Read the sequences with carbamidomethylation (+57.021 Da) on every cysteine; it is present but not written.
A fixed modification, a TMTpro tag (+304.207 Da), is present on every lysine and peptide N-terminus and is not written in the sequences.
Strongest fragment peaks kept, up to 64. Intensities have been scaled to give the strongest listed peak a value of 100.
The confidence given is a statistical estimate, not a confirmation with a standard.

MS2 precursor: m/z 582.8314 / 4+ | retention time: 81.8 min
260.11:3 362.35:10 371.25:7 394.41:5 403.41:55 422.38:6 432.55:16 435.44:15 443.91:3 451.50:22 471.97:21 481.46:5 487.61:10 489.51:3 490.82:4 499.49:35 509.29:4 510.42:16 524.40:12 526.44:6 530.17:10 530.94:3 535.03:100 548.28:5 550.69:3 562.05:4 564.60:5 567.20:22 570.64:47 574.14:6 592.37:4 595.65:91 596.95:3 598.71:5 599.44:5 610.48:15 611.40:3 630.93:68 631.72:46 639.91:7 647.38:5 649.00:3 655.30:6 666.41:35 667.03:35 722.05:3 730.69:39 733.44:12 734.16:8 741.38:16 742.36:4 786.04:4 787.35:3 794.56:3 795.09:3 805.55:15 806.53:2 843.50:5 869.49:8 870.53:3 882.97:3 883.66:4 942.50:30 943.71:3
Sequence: GFTMQQAAGLRPSDLK - high, 99%
Chemical formula: C90[13C]14H172N24[15N]4O29S; Calculated mass: 2327.2917 Da; Bond coverage: 13 of 15; Source protein: Retinaldehyde-binding protein 1 (Rlbp1, Q9Z275); Species: Mus musculus
Ions assigned:
mz,ion
451.50,y1
564.60,y2
432.55,y5^2
510.42,y6^2
567.20,y7^2
595.65,y8^2
630.93,y9^2
666.41,y10^2
730.69,y11^2
487.61,y11^3
794.56,y12^2
530.17,y12^3
362.35,b1
509.29,b2
610.48,b3
741.38,b4
869.49,b5
435.44,b5^2
499.49,b6^2
535.03,b7^2
570.64,b8^2
733.44,b11^2
611.40,b3+i
742.36,b4+i
870.53,b5+i

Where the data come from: The sample material stems from Mus musculus. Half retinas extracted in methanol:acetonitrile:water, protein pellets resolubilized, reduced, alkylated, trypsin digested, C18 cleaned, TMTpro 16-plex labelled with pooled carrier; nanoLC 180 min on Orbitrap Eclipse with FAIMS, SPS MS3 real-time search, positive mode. Experimental condition: material: retina; mixed conditions: nine mouse strains at 4, 12 and 18 months, both sexes, plus pooled carrier channel. Cleavage enzyme: trypsin. Acquired on Orbitrap Eclipse with CID. The fragment scans are low resolution (about ±0.5 m/z).